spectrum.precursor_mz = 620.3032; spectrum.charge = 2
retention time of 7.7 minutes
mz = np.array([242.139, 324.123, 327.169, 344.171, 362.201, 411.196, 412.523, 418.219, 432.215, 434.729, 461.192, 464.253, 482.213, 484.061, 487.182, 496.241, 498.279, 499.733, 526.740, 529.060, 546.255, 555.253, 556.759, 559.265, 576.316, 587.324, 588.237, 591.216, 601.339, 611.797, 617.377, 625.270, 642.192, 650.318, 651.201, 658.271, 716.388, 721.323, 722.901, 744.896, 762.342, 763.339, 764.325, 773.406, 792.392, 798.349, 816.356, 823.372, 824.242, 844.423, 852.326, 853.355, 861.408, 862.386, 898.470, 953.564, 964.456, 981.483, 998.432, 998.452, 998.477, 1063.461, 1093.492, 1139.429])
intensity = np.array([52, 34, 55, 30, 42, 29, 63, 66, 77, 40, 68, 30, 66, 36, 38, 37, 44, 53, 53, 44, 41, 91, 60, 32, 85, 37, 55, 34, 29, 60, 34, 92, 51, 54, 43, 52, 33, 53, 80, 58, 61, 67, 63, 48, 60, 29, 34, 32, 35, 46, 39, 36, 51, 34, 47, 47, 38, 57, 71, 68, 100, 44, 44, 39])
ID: LQHVHEGYEK
Confidence: very high
Theoretical neutral mass: 1238.6044 Da
Mass error: -10.1 ppm
Backbone bonds with an ion: 7 of 9
Measured neutral mass: 1238.592 Da
Peptide ends: one end was not made by the enzyme
Order taken from the database: L1-Q2, G7-Y8
What each peak is: 496.241 y4, 625.270 y5, 762.342 y6, 861.408 y7, 998.477 y8, 499.733 y8^2+, 964.456 b8, 1093.492 b9, 555.253 y9-NH3^2+, 611.797 precursor-NH3^2+

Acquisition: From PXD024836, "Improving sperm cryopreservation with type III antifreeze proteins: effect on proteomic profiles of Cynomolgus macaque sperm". Experimental condition: organism: Macaca fascicularis; material: sperm. Proteolytic enzyme: trypsin. Source instrument: timsTOF Pro.